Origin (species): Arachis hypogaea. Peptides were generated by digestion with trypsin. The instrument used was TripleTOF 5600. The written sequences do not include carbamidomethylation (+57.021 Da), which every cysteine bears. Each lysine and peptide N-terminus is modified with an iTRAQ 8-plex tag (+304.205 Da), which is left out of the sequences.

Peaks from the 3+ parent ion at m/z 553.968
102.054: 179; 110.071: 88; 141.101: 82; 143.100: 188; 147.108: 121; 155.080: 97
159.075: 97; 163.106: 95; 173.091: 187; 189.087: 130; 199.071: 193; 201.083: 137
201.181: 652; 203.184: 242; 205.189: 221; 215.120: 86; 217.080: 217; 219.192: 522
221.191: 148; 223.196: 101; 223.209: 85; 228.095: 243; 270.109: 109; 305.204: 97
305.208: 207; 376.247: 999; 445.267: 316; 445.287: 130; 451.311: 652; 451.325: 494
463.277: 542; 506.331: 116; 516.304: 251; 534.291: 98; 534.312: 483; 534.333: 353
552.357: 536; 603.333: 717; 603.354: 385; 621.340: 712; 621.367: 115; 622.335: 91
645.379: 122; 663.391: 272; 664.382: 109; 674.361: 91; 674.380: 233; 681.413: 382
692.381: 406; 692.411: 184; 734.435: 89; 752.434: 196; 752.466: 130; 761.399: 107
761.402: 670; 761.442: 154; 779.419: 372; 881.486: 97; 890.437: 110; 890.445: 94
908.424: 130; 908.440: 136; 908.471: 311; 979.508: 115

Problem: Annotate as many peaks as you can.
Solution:
451.325,y1
552.357,y2
681.413,y3
752.434,y4
881.486,y5
376.247,b1
463.277,b2
534.312,b3
621.340,b4
692.381,b5
779.419,b6
908.471,b7
979.508,b8
663.391,y3-H2O
664.382,y3-NH3
734.435,y4-H2O
445.267,b2-H2O
516.304,b3-H2O
603.333,b4-H2O
674.380,b5-H2O
761.402,b6-H2O
890.445,b7-H2O
506.331,a3
159.075,int SA
189.087,int SE-CO
199.071,int SE-H2O
217.080,int SE
102.054,imm(E)
305.208,intact tag

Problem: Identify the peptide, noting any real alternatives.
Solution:
#1 ASASASEAETK	99%

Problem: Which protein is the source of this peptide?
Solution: 26S proteasome non-ATPase regulatory subunit 4 homolog (Ahy_A01g003961, A0A445EUE2), residues 275 to 285; number of other genes with the same peptide: 3.